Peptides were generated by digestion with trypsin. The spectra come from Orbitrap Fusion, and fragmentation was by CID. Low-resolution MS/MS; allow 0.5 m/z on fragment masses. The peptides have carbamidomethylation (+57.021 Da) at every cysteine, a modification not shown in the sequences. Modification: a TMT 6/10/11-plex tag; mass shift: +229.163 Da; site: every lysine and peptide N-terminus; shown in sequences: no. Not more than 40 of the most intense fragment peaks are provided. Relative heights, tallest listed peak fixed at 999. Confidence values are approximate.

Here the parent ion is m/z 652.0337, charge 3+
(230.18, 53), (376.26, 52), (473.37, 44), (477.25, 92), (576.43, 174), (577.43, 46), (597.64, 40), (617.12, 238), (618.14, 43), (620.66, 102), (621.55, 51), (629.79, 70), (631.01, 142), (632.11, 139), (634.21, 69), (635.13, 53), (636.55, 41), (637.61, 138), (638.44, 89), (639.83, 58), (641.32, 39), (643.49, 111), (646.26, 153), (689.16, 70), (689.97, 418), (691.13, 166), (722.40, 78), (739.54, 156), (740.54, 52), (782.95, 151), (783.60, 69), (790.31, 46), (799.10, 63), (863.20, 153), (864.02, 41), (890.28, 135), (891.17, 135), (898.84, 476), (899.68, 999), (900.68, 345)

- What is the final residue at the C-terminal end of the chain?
  Lysine, symbol K.

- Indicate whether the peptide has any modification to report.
  No.

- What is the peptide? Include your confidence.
  1. CSTGSPSKDVTK (prob. 99%)

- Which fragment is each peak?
  376.26: y1 | 576.43: y3 | 617.12: y7++ | 689.16: y9++ | 782.95: y11++ | 722.40: b5 | 689.97: b9++ | 477.25: b2 or y2 | 739.54: b10++ or y10++ | 646.26: p-H2O+++ | 577.43: y3 13C

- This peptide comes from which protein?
  Centrosomal protein of 170 kDa (CEP170, Q5SW79), residues 967 to 978.

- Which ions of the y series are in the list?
  y1, y3, y7, y9 and y11.